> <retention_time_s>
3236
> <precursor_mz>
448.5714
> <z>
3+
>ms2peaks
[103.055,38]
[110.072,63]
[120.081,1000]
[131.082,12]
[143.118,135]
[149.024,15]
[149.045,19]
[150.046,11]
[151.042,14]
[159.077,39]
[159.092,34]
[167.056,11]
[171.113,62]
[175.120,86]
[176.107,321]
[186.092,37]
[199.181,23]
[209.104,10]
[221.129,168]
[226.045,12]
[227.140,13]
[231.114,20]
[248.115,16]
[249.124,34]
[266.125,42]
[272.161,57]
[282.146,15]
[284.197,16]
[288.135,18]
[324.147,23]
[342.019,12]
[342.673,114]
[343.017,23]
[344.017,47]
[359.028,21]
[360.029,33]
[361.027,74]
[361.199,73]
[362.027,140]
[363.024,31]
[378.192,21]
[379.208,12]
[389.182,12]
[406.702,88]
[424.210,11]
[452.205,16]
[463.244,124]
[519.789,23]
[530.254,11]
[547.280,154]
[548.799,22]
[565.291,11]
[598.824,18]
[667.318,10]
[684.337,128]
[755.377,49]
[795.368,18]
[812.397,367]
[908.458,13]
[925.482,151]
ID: FTGLLGAHWWR, firm
Calculated monoisotopic mass: 1342.6935 Da
Precursor mass error: -0.8 ppm
Cleavages seen: 10 of 10
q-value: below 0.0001
Neutral mass: 1342.692 Da
Residues whose order the peaks leave open: none
What each peak is: {"110.072": "immonium H", "120.081": "immonium F", "131.082": "internal TG-CO", "143.118": "internal GL-CO", "159.077": "internal TG", "159.092": "immonium W", "171.113": "internal GL", "175.120": "y_1", "209.104": "internal AH", "221.129": "a_2", "231.114": "b_2-H2O", "249.124": "b_2", "266.125": "internal GAH", "272.161": "internal TGL", "284.197": "internal GLL", "288.135": "b_3-H2O", "324.147": "internal HW", "342.673": "y_4²⁺", "361.199": "y_2", "378.192": "y_5²⁺", "379.208": "internal LGAH", "406.702": "y_6²⁺", "452.205": "internal GAHW", "463.244": "y_7²⁺", "519.789": "y_8²⁺", "530.254": "y_3-NH3", "547.280": "y_3", "598.824": "y_10²⁺", "667.318": "y_4-NH3", "684.337": "y_4", "755.377": "y_5", "795.368": "y_6-NH3", "812.397": "y_6", "908.458": "y_7-NH3", "925.482": "y_7"}

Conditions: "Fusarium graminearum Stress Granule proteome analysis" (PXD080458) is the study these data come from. The sample was obtained from Fusarium graminearum. Sample conditions: extract: stress granule-enriched fraction. Enzyme: trypsin. Tandem mass spectra were obtained on Q Exactive.